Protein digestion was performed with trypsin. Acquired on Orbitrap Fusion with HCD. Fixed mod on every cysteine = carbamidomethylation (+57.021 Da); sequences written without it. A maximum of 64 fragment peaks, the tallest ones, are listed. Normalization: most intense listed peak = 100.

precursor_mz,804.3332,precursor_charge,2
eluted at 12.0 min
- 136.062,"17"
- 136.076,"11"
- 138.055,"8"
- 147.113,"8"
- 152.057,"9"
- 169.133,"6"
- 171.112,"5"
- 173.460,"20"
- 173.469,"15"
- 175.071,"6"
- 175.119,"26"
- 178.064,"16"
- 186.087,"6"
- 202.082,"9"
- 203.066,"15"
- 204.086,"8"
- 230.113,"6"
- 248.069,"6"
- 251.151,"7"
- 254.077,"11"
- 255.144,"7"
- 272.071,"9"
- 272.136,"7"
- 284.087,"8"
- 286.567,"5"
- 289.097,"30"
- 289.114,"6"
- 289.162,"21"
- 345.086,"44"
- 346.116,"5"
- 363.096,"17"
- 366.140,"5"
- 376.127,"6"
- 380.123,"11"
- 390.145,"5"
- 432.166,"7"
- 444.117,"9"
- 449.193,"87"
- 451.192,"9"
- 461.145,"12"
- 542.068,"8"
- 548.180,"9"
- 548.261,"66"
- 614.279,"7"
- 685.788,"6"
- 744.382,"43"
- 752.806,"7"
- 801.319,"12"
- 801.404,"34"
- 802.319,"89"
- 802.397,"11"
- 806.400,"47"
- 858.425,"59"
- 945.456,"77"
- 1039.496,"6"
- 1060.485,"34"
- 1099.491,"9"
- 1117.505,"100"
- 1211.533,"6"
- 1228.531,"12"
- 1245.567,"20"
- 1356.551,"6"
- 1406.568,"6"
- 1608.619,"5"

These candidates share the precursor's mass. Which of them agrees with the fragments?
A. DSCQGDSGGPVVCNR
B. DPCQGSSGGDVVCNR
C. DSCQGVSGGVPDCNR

A, peptide DSCQGDSGGPVVCNR.

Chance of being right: 0.99
Assignments:
- 175.071: a2
- 175.119: y1
- 186.087: internal QG
- 202.082: internal SGG
- 203.066: b2
- 248.069: internal SC
- 272.136: y2-NH3
- 289.097: internal CQ
- 289.162: y2
- 345.086: b3-H2O
- 346.116: internal CQG
- 363.096: b3
- 376.127: internal SCQ
- 432.166: y3-NH3
- 449.193: y3
- 461.145: internal CQGD
- 548.180: b5
- 548.261: y4
- 614.279: y12-H2O²⁺
- 744.382: y6
- 801.404: y7
- 858.425: y8
- 945.456: y9
- 1060.485: y10
- 1099.491: y11-H2O
- 1117.505: y11
- 1228.531: y12-NH3
- 1245.567: y12